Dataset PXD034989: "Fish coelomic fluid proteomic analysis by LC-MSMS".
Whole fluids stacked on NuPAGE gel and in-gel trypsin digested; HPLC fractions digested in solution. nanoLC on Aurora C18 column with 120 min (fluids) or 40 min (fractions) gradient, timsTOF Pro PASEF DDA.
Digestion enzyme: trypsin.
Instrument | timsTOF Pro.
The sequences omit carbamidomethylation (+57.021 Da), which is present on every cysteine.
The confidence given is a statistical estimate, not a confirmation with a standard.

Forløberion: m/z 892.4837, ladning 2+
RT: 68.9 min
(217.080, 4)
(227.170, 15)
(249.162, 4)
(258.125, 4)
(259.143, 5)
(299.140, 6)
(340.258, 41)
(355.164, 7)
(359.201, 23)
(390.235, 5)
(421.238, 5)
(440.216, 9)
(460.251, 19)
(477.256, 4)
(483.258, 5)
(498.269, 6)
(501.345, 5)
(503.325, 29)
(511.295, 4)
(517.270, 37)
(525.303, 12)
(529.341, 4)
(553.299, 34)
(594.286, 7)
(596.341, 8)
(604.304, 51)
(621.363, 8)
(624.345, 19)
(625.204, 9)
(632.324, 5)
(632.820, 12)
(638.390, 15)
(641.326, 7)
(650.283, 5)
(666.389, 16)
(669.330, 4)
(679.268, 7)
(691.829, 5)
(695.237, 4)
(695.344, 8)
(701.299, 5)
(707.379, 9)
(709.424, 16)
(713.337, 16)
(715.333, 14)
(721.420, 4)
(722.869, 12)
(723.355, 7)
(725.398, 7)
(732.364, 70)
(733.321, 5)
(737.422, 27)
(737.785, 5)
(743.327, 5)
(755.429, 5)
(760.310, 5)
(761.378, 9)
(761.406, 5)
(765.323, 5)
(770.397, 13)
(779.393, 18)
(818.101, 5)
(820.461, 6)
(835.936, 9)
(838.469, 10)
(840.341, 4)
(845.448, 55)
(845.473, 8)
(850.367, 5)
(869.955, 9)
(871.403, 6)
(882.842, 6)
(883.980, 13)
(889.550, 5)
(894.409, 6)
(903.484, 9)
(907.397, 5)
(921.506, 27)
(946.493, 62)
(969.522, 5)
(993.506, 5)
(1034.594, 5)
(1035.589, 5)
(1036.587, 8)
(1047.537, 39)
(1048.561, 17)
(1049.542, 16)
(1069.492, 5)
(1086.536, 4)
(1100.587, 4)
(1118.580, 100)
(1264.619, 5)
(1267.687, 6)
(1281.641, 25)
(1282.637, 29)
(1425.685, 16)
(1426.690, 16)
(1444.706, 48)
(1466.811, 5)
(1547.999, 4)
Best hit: LLIYYATTLQSGTPSR
Assignment confidence: 0.99
Modified residues: none | Elemental formula: C81H130N20O25 | Monoisotopic mass: 1782.9516 Da | Intensity explained: 68% | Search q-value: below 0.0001 | Observed mass: 1782.953 Da | Order not shown by the fragments: P14-R16
Peaks accounted for:
- b3, 340.258
- y3, 359.201
- internal IYY, 440.216
- y4, 460.251
- b4, 503.325
- y5, 517.270
- internal LIYY, 553.299
- y6, 604.304
- y12-H2O²⁺, 632.324
- y12-NH3²⁺, 632.820
- a5, 638.390
- y12²⁺, 641.326
- b5, 666.389
- a6, 709.424
- y7-NH3, 715.333
- y7, 732.364
- b6, 737.422
- y14-H2O²⁺, 770.397
- y14²⁺, 779.393
- b7-H2O, 820.461
- y15²⁺, 835.936
- b7, 838.469
- y8, 845.448
- precursor-NH3²⁺, 883.980
- b8-H2O, 921.506
- y9, 946.493
- b9-H2O, 1034.594
- b9-H2O+i, 1035.589
- y10, 1047.537
- y11, 1118.580
- y12-NH3, 1264.619
- b11, 1267.687
- y12, 1281.641
- y12+i, 1282.637
- y13-H2O, 1426.690
- y13, 1444.706